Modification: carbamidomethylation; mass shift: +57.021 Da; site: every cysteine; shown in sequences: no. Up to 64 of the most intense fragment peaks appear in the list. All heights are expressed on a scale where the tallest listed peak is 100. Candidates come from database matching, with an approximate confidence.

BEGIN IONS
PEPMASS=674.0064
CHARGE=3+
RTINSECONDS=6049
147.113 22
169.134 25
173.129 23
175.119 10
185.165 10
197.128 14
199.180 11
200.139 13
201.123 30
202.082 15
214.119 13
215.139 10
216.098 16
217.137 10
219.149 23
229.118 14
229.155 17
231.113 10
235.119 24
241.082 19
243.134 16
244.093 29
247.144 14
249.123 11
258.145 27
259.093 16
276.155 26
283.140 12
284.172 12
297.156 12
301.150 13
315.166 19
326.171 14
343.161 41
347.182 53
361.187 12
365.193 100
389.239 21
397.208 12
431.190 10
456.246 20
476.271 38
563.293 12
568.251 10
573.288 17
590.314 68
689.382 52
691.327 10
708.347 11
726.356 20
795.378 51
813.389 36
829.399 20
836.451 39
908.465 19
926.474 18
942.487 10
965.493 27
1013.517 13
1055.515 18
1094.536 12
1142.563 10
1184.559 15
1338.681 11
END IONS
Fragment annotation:
147.113,y1
276.155,y2
389.239,y3
476.271,y4
590.314,y5
689.382,y6
836.451,y7
965.493,y8
1094.536,y9
365.193,b3
563.293,b5
726.356,b6
813.389,b7
926.474,b8
1055.515,b9
1184.559,b10
258.145,y2-H2O
573.288,y5-NH3
347.182,b3-H2O
708.347,b6-H2O
795.378,b7-H2O
908.465,b8-H2O
200.139,a2
173.129,internal SL-CO
201.123,internal SL
202.082,internal NS
214.119,internal VN
215.139,internal LE-CO
219.149,internal FV-CO
235.119,internal HP
241.082,internal EE-H2O
243.134,internal LE
247.144,internal FV
259.093,internal EE
283.140,internal VNS-H2O
297.156,internal NSL-H2O
301.150,internal VNS
315.166,internal NSL
361.187,internal FVN
691.327,internal PTYSLE
Putative peptide: NIHPTYSLEEFVNSLEK (very high)
Calculated monoisotopic mass: 2018.9949 Da
Mass error: +1.2 ppm
Share of listed intensity explained: 73%
Cleavages seen: 13 of 16
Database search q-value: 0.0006
Protein match: 6-phosphogluconate dehydrogenase, decarboxylating (gnd, Q931R3)
Neutral mass: 2018.997 Da
Order not fixed by the main ion series: N1-H3, P4-T5

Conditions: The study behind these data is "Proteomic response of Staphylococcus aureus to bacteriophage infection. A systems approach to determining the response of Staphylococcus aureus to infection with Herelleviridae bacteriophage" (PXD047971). Taxonomy: Staphylococcus aureus. Conditions of this sample: strain: SA191REV (sequence type 239); material: cells; medium: LB. Digestion enzyme: trypsin. Acquired on Q Exactive HF.